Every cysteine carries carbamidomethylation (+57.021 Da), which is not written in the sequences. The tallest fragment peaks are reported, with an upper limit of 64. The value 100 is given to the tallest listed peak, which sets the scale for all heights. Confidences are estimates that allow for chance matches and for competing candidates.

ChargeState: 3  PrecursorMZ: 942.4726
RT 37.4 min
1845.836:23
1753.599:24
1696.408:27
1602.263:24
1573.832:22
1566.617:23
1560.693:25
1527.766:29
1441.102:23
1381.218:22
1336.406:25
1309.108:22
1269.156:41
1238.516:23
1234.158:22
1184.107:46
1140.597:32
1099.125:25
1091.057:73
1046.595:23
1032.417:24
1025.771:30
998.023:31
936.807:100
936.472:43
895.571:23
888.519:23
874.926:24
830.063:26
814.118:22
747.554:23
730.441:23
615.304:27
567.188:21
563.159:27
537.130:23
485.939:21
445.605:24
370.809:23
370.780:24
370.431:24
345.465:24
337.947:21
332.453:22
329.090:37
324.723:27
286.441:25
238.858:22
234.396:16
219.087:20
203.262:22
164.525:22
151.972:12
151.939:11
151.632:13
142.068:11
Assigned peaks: 998.023 = y(18)^2+; 1091.057 = y(20)^2+; 1140.597 = y(21)^2+; 1184.107 = y(22)^2+; 1269.156 = y(24)^2+; 329.090 = b(3)-NH3; 936.472 = p-H2O^3+; 936.807 = p-NH3^3+
Call: QCGLSVGEAELPTRADLKAEPIGEER
Estimated probability: 0.60
Next best: none
Measured neutral mass: 2824.396 Da

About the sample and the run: The sample was digested using trypsin. The measurements were made on Orbitrap Fusion.